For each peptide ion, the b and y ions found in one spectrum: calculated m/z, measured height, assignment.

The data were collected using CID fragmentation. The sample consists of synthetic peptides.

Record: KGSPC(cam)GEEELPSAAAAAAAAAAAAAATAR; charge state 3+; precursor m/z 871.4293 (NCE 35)
347.204 ... 15 = y3
418.241 ... 31 = y4
489.278 ... 37 = y5
560.315 ... 44 = y6
631.352 ... 39 = y7
702.389 ... 37 = y8
707.319 ... 3 = b14 2+
714.881 ... 2 = y18 2+
742.838 ... 7 = b15 2+
763.408 ... 2 = y19 2+
773.426 ... 22 = y9
778.357 ... 10 = b16 2+
813.875 ... 19 = b17 2+
819.950 ... 1 = y20 2+
844.464 ... 18 = y10
845.346 ... 6 = b8
849.394 ... 32 = b18 2+
884.912 ... 25 = b19 2+
915.501 ... 11 = y11
920.431 ... 51 = b20 2+
955.949 ... 71 = b21 2+
974.388 ... 2 = b9
986.538 ... 7 = y12
991.468 ... 84 = b22 2+
1026.986 ... 99 = b23 2+
1042.024 ... 2 = y24 2+
1057.575 ... 2 = y13
1062.505 ... 98 = b24 2+
1087.472 ... 7 = b10
1098.024 ... 100 = b25 2+
1128.612 ... 2 = y14
1133.542 ... 49 = b26 2+
1170.566 ... 2 = y26 2+
1184.525 ... 20 = b11
1214.082 ... 1 = y27 2+
1219.584 ... 2 = b28 2+

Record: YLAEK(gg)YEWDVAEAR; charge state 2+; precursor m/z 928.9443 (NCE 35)
277.155 ... 3 = b2
348.192 ... 3 = b3
375.199 ... 15 = y3
446.236 ... 36 = y4
477.234 ... 6 = b4
545.304 ... 38 = y5
656.796 ... 1 = b9 2+
660.331 ... 59 = y6
690.831 ... 16 = y10 2+
719.372 ... 42 = b5
755.352 ... 24 = y11 2+
790.871 ... 56 = y12 2+
846.410 ... 73 = y7
847.413 ... 41 = y13 2+
882.436 ... 29 = b6
975.453 ... 61 = y8
1011.478 ... 27 = b7
1138.516 ... 100 = y9
1197.557 ... 26 = b8
1312.584 ... 18 = b9
1380.654 ... 25 = y10
1411.653 ... 21 = b10
1482.690 ... 14 = b11
1509.697 ... 7 = y11
1580.734 ... 7 = y12
1611.733 ... 12 = b12
1682.770 ... 7 = b13

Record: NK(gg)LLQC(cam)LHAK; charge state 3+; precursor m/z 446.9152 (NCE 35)
147.113 ... 4 = y1
179.098 ... 5 = b2 2+
218.150 ... 8 = y2
234.650 ... 2 = y4 2+
235.640 ... 3 = b3 2+
292.182 ... 4 = b4 2+
314.665 ... 6 = y5 2+
355.209 ... 11 = y3
356.211 ... 11 = b5 2+
357.188 ... 24 = b2
378.695 ... 16 = y6 2+
435.237 ... 100 = y7 2+
436.226 ... 35 = b6 2+
468.293 ... 13 = y4
470.272 ... 14 = b3
491.779 ... 61 = y8 2+
492.768 ... 33 = b7 2+
561.298 ... 12 = b8 2+
583.356 ... 10 = b4
596.816 ... 14 = b9 2+
612.848 ... 60 = y9 2+
628.324 ... 25 = y5
711.415 ... 3 = b5
756.382 ... 13 = y6
869.466 ... 2 = y7
871.445 ... 1 = b6

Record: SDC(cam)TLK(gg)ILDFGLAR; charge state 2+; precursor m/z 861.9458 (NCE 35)
246.156 ... 3 = y2
359.240 ... 7 = y3
363.097 ... 3 = b3
416.262 ... 29 = y4
464.145 ... 4 = b4
466.729 ... 1 = b7 2+
563.330 ... 100 = y5
573.835 ... 5 = y9 2+
577.229 ... 16 = b5
630.377 ... 5 = y10 2+
654.319 ... 1 = b10 2+
678.357 ... 100 = y6
680.901 ... 7 = y11 2+
682.829 ... 5 = b11 2+
739.371 ... 5 = b12 2+
760.916 ... 51 = y12 2+
774.890 ... 4 = b13 2+
791.441 ... 96 = y7
818.430 ... 5 = y13 2+
819.367 ... 56 = b6
904.525 ... 98 = y8
932.451 ... 36 = b7
1045.535 ... 47 = b8
1146.663 ... 65 = y9
1160.562 ... 44 = b9
1259.747 ... 19 = y10
1307.630 ... 20 = b10
1360.795 ... 9 = y11
1364.651 ... 6 = b11
1477.736 ... 11 = b12
1548.773 ... 11 = b13

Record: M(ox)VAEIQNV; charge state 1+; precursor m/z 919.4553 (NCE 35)
318.148 ... 13 = b3
360.188 ... 17 = y3
447.191 ... 53 = b4
473.272 ... 22 = y4
560.275 ... 100 = b5
602.314 ... 16 = y5
673.352 ... 31 = y6
688.333 ... 87 = b6
772.420 ... 7 = y7
802.376 ... 89 = b7

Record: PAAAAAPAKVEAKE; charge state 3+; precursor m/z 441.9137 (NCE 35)
148.060 ... 6 = y1
169.097 ... 18 = b2
240.134 ... 15 = b3
276.155 ... 6 = y2
288.155 ... 1 = y5 2+
311.171 ... 11 = b4
347.193 ... 17 = y3
352.203 ... 4 = y6 2+
375.219 ... 1 = b9 2+
382.208 ... 14 = b5
424.753 ... 4 = b10 2+
453.246 ... 22 = b6
471.766 ... 9 = y9 2+
476.235 ... 8 = y4
489.274 ... 6 = b11 2+
507.285 ... 15 = y10 2+
524.793 ... 12 = b12 2+
542.803 ... 22 = y11 2+
550.298 ... 3 = b7
575.304 ... 14 = y5
578.322 ... 100 = y12 2+
588.840 ... 9 = b13 2+
613.841 ... 44 = y13 2+
621.336 ... 7 = b8
703.398 ... 5 = y6
749.430 ... 2 = b9
774.436 ... 3 = y7
871.488 ... 17 = y8
942.525 ... 2 = y9
977.541 ... 1 = b11
1048.579 ... 3 = b12

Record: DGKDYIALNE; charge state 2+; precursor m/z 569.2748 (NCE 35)
262.103 ... 49 = y2
301.151 ... 3 = b3
375.187 ... 18 = y3
382.185 ... 3 = b7 2+
416.178 ... 6 = b4
438.727 ... 12 = b8 2+
446.225 ... 60 = y4
483.251 ... 3 = y8 2+
495.748 ... 22 = b9 2+
511.761 ... 14 = y9 2+
559.309 ... 27 = y5
579.241 ... 12 = b5
692.325 ... 100 = b6
722.372 ... 6 = y6
763.362 ... 42 = b7
837.399 ... 4 = y7
876.446 ... 99 = b8
990.489 ... 21 = b9

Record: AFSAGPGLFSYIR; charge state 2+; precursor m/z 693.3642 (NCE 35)
219.113 ... 3 = b2
288.203 ... 16 = y2
306.145 ... 7 = b3
377.182 ... 3 = b4
399.729 ... 3 = y6 2+
434.203 ... 13 = b5
451.266 ... 10 = y3
476.766 ... 28 = y8 2+
505.277 ... 28 = y9 2+
531.256 ... 4 = b6
538.298 ... 29 = y4
540.795 ... 19 = y10 2+
584.311 ... 62 = y11 2+
588.278 ... 9 = b7
657.846 ... 11 = y12 2+
685.367 ... 28 = y5
701.362 ... 5 = b8
798.451 ... 12 = y6
848.430 ... 10 = b9
855.472 ... 9 = y7
935.462 ... 5 = b10
952.525 ... 100 = y8
1009.547 ... 76 = y9
1080.584 ... 22 = y10
1098.526 ... 5 = b11
1167.616 ... 18 = y11
1211.609 ... 6 = b12

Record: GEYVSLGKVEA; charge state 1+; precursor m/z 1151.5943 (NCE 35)
350.135 ... 2 = b3
446.261 ... 4 = y4
503.282 ... 9 = y5
616.366 ... 4 = y6
649.319 ... 7 = b6
703.398 ... 14 = y7
706.341 ... 6 = b7
802.467 ... 2 = y8
834.436 ... 12 = b8
933.504 ... 100 = b9
965.530 ... 12 = y9
1062.547 ... 37 = b10